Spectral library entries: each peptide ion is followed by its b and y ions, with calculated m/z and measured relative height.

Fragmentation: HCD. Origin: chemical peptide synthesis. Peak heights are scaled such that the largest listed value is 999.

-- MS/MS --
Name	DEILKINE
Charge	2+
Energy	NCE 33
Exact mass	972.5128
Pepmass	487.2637
m/z	intensidade	atribuição
148.06	133	y1
245.08	999	b2
262.10	122	y2
358.16	204	b3
365.23	20	y6^2+
375.19	102	y3
471.24	41	b4
503.28	296	y4
599.34	82	b5
616.37	428	y5
712.42	82	b6
729.45	194	y6

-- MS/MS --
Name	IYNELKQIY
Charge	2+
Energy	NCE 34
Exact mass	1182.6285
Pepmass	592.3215
m/z	intensidade	atribuição
182.08	999	y1
277.15	450	b2
391.20	300	b3
520.24	500	b4
551.32	380	y4
633.32	280	b5
664.40	230	y5
761.42	130	b6
793.45	150	y6
889.48	909	b7
907.49	240	y7
1070.55	100	y8

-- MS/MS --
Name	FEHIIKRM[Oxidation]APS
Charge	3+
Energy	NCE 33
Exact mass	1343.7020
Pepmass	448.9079
m/z	intensidade	atribuição
106.05	52	y1
203.10	999	y2
274.14	52	y3
277.12	324	b2
353.19	65	y6^2+
409.73	130	y7^2+
414.18	545	b3
462.77	65	b7^2+
466.27	337	y8^2+
527.26	130	b4
534.80	753	y9^2+
536.29	91	b8^2+
571.81	156	b9^2+
577.28	104	y5
599.32	285	y10^2+
640.35	26	b5
705.37	143	y6
818.46	311	y7
931.54	143	y8

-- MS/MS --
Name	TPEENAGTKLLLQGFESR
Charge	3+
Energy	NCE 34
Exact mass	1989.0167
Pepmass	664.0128
m/z	intensidade	atribuição
175.12	170	y1
199.11	400	b2
262.15	420	y2
328.15	150	b3
362.17	10	y6^2+
391.19	90	y3
418.72	30	y7^2+
457.19	90	b4
464.72	20	b9^2+
521.26	130	b10^2+
538.26	120	y4
571.24	60	b5
577.81	70	b11^2+
595.28	999	y5
595.85	70	y10^2+
642.27	80	b6
646.37	50	y11^2+
674.88	90	y12^2+
699.29	60	b7
710.40	110	y13^2+
723.34	959	y6
767.42	230	y14^2+
800.34	70	b8
831.94	270	y15^2+
836.43	989	y7
896.47	300	y16^2+
928.44	70	b9
944.99	100	y17^2+
949.51	649	y8
1041.52	50	b10
1062.59	370	y9
1154.61	30	b11
1190.69	110	y10
1291.74	20	y11
1348.76	80	y12
1419.80	20	y13

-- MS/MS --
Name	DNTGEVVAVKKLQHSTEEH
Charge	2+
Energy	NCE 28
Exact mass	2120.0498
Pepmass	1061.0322
m/z	intensidade	atribuição
156.08	253	y1
230.08	80	b2
285.12	103	y2
331.12	57	b3
388.15	69	b4
414.16	69	y3
515.21	80	y4
517.19	264	b5
602.24	253	y5
616.26	241	b6
703.87	103	y12^2+
715.33	161	b7
739.30	218	y6
753.41	161	y13^2+
786.36	207	b8
802.94	253	y14^2+
885.43	126	b9
895.97	115	y16^2+
918.98	287	b17^2+
946.50	126	y17^2+
980.44	241	y8
983.50	999	b18^2+
1003.52	494	y18^2+
1108.54	264	y9
1141.62	149	b11
1236.63	368	y10
1254.71	92	b12
1335.70	172	y11
1382.76	92	b13
1406.74	379	y12
1505.81	161	y13
1519.82	80	b14

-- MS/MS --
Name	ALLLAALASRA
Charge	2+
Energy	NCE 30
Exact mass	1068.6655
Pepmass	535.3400
m/z	intensidade	atribuição
185.13	460	b2
246.16	30	y2
298.21	649	b3
333.19	150	y3
404.23	290	y4
411.30	110	b4
443.28	10	y9^2+
482.33	100	b5
517.31	330	y5
553.37	90	b6
588.35	619	y6
659.38	999	y7
666.45	20	b7
772.47	579	y8
885.55	220	y9

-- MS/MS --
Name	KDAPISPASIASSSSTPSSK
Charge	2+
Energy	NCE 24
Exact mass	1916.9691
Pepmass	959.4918
m/z	intensidade	atribuição
315.17	500	b3
418.23	999	y4
525.30	250	b5
612.34	749	b6
802.41	250	y17^2+
837.93	500	y18^2+
938.44	250	y10
1306.65	749	y14
1393.68	749	y15
1500.75	500	b16